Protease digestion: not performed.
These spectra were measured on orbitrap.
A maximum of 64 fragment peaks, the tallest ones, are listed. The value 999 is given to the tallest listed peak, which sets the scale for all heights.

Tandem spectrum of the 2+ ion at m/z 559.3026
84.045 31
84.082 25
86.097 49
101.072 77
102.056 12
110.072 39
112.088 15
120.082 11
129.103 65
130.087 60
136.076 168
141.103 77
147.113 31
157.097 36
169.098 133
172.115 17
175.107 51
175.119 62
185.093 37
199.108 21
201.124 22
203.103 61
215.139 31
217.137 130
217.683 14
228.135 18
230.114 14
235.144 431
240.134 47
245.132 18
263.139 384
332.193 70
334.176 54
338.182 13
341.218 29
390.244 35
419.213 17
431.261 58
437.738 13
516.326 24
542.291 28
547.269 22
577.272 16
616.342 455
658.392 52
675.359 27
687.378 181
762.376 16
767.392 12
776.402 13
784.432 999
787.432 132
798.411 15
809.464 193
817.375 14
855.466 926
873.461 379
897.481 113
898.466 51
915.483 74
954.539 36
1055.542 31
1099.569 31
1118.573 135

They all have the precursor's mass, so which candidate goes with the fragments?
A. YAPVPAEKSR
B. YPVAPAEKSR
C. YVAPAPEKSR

C, sequence YVAPAPEKSR. b and y ions with a match: 4 for A, 4 for B and 9 for C.

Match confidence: almost certain, 99%
Assignments: 175.119 (y(1)) | 390.244 (y(3)) | 616.342 (y(5)) | 687.378 (y(6)) | 784.432 (y(7)) | 855.466 (y(8)) | 954.539 (y(9)) | 263.139 (b(2)) | 334.176 (b(3)) | 245.132 (b(2)-H2O) | 235.144 (a(2)) | 141.103 (internal-AP-CO) | 169.098 (internal-AP) | 240.134 (internal-APA) | 84.045 (immonium E-H2O) | 84.082 (immonium K-NH3) | 102.056 (immonium E) | 112.088 (immonium R-NH3) | 136.076 (immonium Y)